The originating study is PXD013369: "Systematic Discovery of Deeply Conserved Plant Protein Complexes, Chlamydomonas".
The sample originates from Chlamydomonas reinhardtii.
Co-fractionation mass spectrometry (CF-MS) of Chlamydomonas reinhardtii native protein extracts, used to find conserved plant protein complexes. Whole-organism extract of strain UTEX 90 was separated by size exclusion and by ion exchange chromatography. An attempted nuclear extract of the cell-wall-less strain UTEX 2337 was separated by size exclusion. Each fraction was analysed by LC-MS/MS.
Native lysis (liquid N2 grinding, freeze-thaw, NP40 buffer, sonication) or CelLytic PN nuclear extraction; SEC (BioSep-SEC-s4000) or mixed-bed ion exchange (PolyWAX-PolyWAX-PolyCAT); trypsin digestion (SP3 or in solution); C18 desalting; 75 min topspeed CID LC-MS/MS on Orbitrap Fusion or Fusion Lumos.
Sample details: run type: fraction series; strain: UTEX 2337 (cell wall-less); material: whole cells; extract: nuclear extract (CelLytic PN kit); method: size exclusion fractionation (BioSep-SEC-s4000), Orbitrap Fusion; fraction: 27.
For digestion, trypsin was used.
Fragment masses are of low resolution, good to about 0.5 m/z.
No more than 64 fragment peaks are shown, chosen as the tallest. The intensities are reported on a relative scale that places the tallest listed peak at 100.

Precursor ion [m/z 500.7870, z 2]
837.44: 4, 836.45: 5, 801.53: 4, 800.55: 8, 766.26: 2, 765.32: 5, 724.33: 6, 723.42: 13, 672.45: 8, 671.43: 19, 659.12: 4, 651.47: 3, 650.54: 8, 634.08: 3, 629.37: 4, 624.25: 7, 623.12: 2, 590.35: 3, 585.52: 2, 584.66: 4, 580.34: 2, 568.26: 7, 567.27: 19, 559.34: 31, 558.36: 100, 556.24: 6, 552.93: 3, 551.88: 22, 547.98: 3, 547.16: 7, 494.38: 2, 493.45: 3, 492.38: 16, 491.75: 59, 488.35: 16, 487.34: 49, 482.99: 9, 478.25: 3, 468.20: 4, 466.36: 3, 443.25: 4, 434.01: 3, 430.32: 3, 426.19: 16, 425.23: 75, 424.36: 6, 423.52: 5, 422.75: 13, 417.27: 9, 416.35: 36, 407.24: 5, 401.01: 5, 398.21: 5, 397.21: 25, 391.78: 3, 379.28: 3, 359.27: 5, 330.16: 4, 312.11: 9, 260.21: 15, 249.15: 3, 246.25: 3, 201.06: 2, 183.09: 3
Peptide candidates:
* EAEIAAGVLK, 99%
Elemental formula: C44H77N11O15
Intensity explained: 72%
Bond coverage: 7 of 9
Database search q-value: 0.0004
Source protein: tRNA (guanine(26)-N(2))-dimethyltransferase (CHLRE_10g422000v5, A0A2K3D992)
Measured neutral mass: 999.559 Da
Order taken from the database: E1-A2, L9-K10
Fragment matches: 183.09 b2-18, 201.06 b2, 260.21 y2, 312.11 b3-18, 330.16 b3, 359.27 y3, 416.35 y4, 417.27 y4 iso1, 425.23 b4-18, 426.19 b4-18 iso1, 443.25 b4, 487.34 y5, 488.35 y5 iso1, 491.75 precursor-18(2+), 558.36 y6, 559.34 y6 iso1, 567.27 b6-18, 568.26 b6-18 iso1, 624.25 b7-18, 671.43 y7, 672.45 y7 iso1, 723.42 b8-18, 724.33 b8-18 iso1, 800.55 y8, 801.53 y8 iso1, 836.45 b9-18, 837.44 b9-18 iso1